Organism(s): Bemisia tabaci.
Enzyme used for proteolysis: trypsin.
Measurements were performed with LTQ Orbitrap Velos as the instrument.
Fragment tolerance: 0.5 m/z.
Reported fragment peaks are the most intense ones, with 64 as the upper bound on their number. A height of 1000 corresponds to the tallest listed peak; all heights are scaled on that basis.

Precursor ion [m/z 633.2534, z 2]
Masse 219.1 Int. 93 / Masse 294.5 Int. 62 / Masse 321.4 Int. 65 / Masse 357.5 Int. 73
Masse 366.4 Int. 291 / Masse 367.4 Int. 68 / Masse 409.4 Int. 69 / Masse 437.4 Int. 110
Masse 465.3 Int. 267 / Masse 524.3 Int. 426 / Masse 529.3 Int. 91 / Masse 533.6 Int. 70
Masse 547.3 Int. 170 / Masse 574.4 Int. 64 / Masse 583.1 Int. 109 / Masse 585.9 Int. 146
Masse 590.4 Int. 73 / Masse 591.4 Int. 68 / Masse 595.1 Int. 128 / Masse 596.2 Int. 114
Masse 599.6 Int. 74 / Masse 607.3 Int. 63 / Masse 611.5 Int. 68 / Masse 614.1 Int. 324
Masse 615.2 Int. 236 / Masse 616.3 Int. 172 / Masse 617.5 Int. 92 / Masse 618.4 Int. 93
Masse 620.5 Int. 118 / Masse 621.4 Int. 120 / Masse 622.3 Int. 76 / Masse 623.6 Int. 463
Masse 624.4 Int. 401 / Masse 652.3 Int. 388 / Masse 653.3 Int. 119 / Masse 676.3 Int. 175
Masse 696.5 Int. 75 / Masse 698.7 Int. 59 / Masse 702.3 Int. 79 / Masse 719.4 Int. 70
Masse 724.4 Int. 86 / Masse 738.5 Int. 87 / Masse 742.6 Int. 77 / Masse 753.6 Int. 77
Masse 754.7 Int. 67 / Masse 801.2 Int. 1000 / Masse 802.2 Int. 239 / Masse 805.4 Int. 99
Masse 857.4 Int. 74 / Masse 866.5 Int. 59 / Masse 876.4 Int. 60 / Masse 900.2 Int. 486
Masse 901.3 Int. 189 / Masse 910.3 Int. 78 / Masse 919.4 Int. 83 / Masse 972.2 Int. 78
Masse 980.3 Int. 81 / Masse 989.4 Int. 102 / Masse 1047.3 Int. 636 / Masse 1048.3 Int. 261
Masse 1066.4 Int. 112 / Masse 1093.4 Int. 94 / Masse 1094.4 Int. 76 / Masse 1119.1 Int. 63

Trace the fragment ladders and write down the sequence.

Charge 2+ and m/z 633.2534 put the neutral mass of the precursor at 1264.492 Da.

Here is the y series, read from the C-terminus and starting from water plus a proton (19.018):
y? 595.1: +576.1 = an unresolved gap
y? 652.3: +57.2 = G
y? 801.2: +148.9 = C(+45.99)
y? 900.2: +99.0 = V
y? 1047.3: +147.1 = F
Going from the last y ion to the whole peptide (MH+): 218.2 = a gap that fits A + F, or A + M(+15.99), or M + S (order open)

b ladder as read from the N-terminus, with a proton (1.007) as the base:
b2 219.1: +218.1 = a gap that fits A + F, or A + M(+15.99), or M + S (order open)
b4 465.3: +246.2 = a gap that fits C(+45.99) + P, or D + M, or F + V, or M(+15.99) + V (order open)
b5 614.1: +148.8 = C(+45.99)
b? 857.4: +243.3 = a gap that fits D + K/Q, or E + N, or G + W, or R + S (order open)
b? 972.2: +114.8 = D
b? 1119.1: +146.9 = F
Last b ion to MH+ minus water: 128.4 = K/Q

b 857.4 plus y 595.1 differs from the neutral mass plus two protons by 186.0 = a gap that fits W, or A + D, or E + G, or S + V (order open)

What the steps support is [218.1 Da]FVC(+45.99)G[186.0 Da]DF(K/Q); they leave the rest open.

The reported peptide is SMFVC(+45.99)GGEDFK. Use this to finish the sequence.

218.1 = SM (calculated 218.073)
186.0 = GE (calculated 186.064)
Calculated mass 1264.493 Da; observed 1264.492 Da.

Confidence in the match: near certain
Assignments: b2 = 219.1 | b4 = 465.3 | y9++ = 524.3 | y5 = 595.1 | b5 = 614.1 | y6 = 652.3 | y7 = 801.2 | y7 M+1 = 802.2 | b8 = 857.4 | y8 = 900.2 | y8 M+1 = 901.3 | b9 = 972.2 | y9 = 1047.3 | y9 M+1 = 1048.3 | b10 = 1119.1